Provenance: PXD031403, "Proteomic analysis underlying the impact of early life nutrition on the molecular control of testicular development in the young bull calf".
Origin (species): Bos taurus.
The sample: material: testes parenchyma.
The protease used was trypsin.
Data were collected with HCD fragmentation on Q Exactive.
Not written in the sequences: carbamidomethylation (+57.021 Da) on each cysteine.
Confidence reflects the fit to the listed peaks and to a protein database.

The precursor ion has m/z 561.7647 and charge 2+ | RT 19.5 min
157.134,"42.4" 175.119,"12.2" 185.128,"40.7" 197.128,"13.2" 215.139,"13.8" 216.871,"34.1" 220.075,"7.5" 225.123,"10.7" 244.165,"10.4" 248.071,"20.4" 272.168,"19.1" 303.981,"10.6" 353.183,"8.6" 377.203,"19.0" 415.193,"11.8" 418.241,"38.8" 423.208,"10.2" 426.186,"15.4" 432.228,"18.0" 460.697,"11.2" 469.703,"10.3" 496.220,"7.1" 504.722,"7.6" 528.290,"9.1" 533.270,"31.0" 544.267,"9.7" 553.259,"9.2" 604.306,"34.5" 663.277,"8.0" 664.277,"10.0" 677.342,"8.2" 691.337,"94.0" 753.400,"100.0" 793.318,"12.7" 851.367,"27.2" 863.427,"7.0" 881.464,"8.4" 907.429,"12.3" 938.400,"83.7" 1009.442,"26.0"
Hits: {"LASCSADGSVR": "almost certain"}
Modifications: only the fixed ones
Elemental formula: C43H75N15O18S
Error: +1.2 ppm
Cleavages seen: 8 of 10
From protein: Striatin-4 (STRN4, A0A3Q1NM68)
Location: 567-577
Taxon: Bos taurus
Ion assignments:
157.13,a2
175.12,y1
185.13,b2
220.08,int. SC-CO
244.17,a3
248.07,int. SC
418.24,y4
426.19,y8++
460.70,y9-H2O++
469.70,y9++
496.22,y10-H2O++
533.27,y5
604.31,y6
691.34,y7
851.37,y8
938.40,y9
1009.44,y10